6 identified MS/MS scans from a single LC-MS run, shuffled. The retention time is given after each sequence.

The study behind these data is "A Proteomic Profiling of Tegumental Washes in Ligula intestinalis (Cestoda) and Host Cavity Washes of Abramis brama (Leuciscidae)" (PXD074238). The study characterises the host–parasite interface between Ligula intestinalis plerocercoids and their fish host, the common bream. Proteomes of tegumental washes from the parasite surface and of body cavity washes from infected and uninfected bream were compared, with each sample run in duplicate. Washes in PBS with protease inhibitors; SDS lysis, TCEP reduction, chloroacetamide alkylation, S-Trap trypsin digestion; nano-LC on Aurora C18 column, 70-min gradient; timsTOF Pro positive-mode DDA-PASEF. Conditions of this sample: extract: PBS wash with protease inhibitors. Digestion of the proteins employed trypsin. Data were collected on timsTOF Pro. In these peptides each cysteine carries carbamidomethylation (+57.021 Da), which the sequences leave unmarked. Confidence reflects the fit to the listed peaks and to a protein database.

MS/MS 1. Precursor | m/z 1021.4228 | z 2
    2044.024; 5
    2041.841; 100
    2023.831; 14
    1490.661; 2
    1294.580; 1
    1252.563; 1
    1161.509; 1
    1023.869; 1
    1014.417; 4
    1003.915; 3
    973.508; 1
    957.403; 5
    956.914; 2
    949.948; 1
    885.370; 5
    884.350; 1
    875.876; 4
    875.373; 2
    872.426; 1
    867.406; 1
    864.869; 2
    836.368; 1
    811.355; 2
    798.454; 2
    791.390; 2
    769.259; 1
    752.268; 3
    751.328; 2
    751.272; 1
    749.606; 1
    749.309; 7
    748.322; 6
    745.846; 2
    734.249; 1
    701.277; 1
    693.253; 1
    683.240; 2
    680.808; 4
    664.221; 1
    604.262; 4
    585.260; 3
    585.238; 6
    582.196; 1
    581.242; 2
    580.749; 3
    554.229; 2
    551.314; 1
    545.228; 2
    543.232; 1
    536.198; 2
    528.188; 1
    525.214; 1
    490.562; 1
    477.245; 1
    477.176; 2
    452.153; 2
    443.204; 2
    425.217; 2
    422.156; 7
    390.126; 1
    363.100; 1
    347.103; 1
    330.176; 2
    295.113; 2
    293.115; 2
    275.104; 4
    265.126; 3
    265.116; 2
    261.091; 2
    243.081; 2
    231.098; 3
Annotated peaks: 265.12 a2+; 275.10 b2-H2O+; 293.12 b2+; 422.16 b3+; 425.22 y3+; 580.75 y8++; 585.24 y4+; 664.22 b5-H2O+; 680.81 y10++; 748.32 y5+; 751.27 b6-H2O+; 769.26 b6+; 875.37 y13++; 885.37 y6+; 956.91 y14++; 2041.84 precursor+
Peptide candidates:
- EYEMESLFQHYCYSR (0.99)
RT: 51.3 min

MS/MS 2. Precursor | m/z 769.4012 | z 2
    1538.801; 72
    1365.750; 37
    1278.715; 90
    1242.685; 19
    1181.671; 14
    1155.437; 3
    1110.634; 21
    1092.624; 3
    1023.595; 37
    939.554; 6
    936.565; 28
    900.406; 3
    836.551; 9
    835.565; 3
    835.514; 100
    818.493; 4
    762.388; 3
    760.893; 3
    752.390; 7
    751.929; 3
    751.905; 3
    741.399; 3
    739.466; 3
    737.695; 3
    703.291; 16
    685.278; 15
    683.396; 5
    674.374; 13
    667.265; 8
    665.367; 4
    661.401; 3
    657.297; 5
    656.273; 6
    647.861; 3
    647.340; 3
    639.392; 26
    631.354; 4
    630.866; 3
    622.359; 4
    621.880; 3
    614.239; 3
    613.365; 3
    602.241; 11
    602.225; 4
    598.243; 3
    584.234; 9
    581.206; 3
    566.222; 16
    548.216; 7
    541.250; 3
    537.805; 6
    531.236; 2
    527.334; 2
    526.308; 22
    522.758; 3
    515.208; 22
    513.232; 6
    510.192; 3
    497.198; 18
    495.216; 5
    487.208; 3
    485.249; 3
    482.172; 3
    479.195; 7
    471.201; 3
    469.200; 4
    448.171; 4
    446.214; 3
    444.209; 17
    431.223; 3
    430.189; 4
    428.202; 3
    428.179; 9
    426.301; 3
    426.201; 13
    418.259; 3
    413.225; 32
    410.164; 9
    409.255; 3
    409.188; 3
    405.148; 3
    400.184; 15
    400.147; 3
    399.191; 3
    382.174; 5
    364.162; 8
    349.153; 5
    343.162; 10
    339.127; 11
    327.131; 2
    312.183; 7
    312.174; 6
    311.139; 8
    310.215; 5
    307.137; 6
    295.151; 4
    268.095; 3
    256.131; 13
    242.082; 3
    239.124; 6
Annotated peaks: 256.13 internal-SPA; 295.15 y2-NH3+; 310.22 internal-PVI; 312.17 y2+; 339.13 b4-H2O+; 343.16 internal-SPAS; 400.18 a5+; 409.26 y7-H2O++; 410.16 b5-H2O+; 413.23 y3+; 418.26 y7++; 428.18 b5+; 444.21 internal-PASST; 497.20 b6-H2O+; 515.21 b6+; 526.31 y4+; 584.23 b7-H2O+; 602.24 b7+; 622.36 y5-NH3+; 631.35 y12-NH3++; 639.39 y5+; 661.40 internal-PVIITH; 674.37 y13-H2O++; 685.28 b8-H2O+; 703.29 b8+; 760.89 precursor-NH3++; 818.49 y7-NH3+; 835.51 y7+; 936.57 y8+; 1023.60 y9+; 1092.62 y10-H2O+; 1110.63 y10+; 1181.67 y11+; 1278.72 y12+; 1365.75 y13+
Peptide candidates:
- GDSPASSTPVIITHR (0.99)
RT: 29.9 min

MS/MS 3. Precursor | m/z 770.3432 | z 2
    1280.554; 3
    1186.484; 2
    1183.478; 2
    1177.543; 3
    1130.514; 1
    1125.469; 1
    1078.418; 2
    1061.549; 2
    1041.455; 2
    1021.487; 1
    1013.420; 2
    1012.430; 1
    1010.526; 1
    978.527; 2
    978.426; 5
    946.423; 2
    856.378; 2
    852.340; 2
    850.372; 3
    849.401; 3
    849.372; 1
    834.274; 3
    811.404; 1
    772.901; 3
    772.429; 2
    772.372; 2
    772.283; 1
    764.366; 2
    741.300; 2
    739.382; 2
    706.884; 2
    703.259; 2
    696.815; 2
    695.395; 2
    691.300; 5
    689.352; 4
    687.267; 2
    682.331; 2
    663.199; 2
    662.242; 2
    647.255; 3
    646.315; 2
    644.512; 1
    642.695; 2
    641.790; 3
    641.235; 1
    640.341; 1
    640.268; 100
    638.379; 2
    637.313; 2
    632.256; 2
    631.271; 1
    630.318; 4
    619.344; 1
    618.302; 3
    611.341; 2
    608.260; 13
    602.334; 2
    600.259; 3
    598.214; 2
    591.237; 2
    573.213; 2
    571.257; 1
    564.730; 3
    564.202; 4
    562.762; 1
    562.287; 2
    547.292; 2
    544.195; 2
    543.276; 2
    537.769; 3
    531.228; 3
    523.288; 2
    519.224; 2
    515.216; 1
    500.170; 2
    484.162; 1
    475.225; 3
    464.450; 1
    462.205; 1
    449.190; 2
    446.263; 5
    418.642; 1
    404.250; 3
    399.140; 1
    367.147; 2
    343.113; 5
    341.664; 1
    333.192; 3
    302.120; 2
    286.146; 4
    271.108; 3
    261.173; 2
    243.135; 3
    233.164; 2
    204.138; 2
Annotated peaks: 204.14 y2+; 233.16 a2+; 243.14 internal-LE; 302.12 internal-PGM[Oxidation]; 446.26 y4+; 543.28 y5-H2O+; 618.30 y6+; 631.27 y12-H2O++; 640.27 y12++; 689.35 y7+; 691.30 b6+; 696.82 y13++; 849.37 y8+; 978.43 y9+; 1125.47 y10+
Peptide candidates:
- FLPGM[Oxidation]ECAGDLEGK (0.99)
RT: 35.2 min

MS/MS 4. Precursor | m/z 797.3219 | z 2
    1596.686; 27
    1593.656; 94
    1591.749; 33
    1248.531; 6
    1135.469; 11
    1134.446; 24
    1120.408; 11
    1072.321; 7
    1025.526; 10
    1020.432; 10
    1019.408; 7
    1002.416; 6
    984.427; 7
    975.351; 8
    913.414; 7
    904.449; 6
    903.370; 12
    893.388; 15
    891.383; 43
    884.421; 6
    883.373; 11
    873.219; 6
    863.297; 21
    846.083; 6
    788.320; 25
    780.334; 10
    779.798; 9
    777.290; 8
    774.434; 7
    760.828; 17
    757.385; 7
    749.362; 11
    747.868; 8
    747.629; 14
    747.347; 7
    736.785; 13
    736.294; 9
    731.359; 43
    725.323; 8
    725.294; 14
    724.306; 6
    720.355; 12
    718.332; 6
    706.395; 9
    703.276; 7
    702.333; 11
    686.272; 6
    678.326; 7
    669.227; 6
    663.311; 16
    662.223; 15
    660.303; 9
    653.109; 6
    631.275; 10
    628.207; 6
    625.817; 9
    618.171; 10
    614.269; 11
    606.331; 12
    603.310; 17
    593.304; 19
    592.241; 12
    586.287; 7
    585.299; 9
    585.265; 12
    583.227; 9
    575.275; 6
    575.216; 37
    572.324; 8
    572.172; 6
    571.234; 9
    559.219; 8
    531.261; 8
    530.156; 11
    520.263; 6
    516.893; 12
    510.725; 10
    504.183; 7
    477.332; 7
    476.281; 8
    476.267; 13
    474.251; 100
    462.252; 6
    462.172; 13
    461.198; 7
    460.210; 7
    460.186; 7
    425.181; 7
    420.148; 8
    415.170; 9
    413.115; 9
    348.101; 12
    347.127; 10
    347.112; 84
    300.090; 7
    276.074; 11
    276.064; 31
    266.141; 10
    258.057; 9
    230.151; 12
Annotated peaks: 230.15 y2-H2O+; 258.06 b2-H2O+; 276.06 b2+; 460.19 b4+; 474.25 y4+; 559.22 y9-NH3++; 575.22 b5+; 585.30 y5-H2O+; 603.31 y5+; 703.28 b6+; 731.36 y6+; 788.32 precursor-H2O++; 863.30 b7+; 891.38 y7+; 1002.42 y8-NH3+; 1120.41 b9+; 1593.66 precursor+
Peptide candidates:
- CDAIDQCQEPETK (0.99)
RT: 18.6 min

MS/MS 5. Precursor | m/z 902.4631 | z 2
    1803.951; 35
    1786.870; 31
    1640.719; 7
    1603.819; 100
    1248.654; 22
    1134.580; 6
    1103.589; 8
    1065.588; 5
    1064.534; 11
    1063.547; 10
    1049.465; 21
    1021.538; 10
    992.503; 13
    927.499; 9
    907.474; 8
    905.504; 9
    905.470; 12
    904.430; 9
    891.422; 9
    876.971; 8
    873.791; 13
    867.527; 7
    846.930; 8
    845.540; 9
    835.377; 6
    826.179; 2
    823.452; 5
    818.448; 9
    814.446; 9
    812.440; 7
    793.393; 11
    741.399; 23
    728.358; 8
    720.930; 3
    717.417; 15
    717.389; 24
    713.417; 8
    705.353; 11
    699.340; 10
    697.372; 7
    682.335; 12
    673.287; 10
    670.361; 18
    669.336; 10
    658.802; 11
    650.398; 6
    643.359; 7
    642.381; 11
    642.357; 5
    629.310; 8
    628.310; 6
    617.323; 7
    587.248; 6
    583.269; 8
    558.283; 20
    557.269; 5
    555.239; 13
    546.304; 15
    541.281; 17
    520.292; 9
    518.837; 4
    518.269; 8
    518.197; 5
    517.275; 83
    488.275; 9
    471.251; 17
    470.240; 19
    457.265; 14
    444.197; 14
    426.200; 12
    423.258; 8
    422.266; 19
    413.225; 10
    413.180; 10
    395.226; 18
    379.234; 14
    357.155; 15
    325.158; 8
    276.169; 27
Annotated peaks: 276.17 y2+; 379.23 b4-H2O+; 517.28 y5+; 541.28 internal-PVCLA; 557.27 b5+; 670.36 b6+; 717.39 y7+; 741.40 b7+; 812.44 b8+; 818.45 y8+; 905.47 y9+; 992.50 y10+; 1063.55 y11+; 1134.58 y12+; 1603.82 y16+
Peptide candidates:
- ISPVCLAASSTSIPSGTR (0.99)
RT: 44.8 min

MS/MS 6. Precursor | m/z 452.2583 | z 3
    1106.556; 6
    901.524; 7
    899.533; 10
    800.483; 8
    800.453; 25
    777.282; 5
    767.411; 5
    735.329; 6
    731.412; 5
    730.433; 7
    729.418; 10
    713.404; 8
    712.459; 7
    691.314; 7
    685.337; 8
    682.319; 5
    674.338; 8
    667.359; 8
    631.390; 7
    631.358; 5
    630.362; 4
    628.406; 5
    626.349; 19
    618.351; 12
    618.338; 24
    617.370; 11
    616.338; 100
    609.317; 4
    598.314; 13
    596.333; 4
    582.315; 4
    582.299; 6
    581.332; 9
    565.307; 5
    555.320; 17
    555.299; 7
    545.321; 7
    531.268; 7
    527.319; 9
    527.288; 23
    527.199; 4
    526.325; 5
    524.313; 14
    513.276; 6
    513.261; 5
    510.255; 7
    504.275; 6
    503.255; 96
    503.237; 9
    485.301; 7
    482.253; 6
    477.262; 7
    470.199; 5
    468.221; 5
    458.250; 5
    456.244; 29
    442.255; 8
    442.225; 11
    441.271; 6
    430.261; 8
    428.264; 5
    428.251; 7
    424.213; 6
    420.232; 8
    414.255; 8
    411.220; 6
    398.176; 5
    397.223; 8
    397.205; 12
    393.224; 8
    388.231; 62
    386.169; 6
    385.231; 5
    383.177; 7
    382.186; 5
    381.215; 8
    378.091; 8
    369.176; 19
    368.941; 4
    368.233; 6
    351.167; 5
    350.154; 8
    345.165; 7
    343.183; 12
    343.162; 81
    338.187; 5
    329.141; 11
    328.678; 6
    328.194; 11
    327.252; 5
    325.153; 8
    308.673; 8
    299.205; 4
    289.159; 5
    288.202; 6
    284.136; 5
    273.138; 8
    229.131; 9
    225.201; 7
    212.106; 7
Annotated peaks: 289.16 y2+; 308.67 y5++; 325.15 b3-H2O+; 343.16 b3+; 388.23 y3+; 428.25 a4+; 441.27 y8-H2O++; 442.23 internal-DNLV; 456.24 b4+; 503.26 y4+; 527.32 a5+; 555.32 b5+; 609.32 b6-NH3+; 616.34 y5+; 626.35 b6+; 729.42 y6+; 800.45 y7+; 899.53 y8+
Peptide candidates:
- LDNLVAILDVNR (0.99)
RT: 60.6 min